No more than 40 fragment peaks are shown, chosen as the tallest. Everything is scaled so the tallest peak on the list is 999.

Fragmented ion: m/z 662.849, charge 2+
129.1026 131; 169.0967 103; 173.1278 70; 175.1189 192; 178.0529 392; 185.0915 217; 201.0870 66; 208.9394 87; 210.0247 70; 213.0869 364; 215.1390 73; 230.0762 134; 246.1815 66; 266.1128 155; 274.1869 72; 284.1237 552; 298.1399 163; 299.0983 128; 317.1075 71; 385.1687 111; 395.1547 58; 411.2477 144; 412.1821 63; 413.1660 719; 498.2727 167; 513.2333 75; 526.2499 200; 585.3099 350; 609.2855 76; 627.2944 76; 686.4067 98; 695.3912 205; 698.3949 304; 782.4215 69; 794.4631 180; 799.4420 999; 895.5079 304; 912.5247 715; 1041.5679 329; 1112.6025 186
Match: DPAEITLSSHVR [very strong, 99%]
PTMs: none; Molecular formula: C56H93N17O20; Cleavages seen: 10 of 11; From protein: Luciferase-like monooxygenase (RAM_16130, A0A9R0U8F8); Protein's organism: Amycolatopsis mediterranei; Observed mass: 1323.683 Da; Order not shown by the fragments: D1-P2
Fragment assignments: 175.1189 = y1 | 274.1869 = y2 | 411.2477 = y3 | 498.2727 = y4 | 585.3099 = y5 | 698.3949 = y6 | 799.4420 = y7 | 912.5247 = y8 | 1041.5679 = y9 | 1112.6025 = y10 | 213.0869 = b2 | 284.1237 = b3 | 413.1660 = b4 | 526.2499 = b5 | 627.2944 = b6 | 782.4215 = y7-NH3 | 266.1128 = b3-H2O | 395.1547 = b4-H2O | 609.2855 = b6-H2O | 185.0915 = a2 | 385.1687 = a4 | 169.0967 = PA internal | 201.0870 = AE internal | 215.1390 = IT internal | 298.1399 = PAE internal

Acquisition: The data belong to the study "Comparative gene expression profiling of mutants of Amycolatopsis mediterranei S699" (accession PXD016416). Sample source (organism): Amycolatopsis mediterranei S699. Sample conditions: material: cells. Proteolysis was carried out with trypsin. The instrument used was Q Exactive.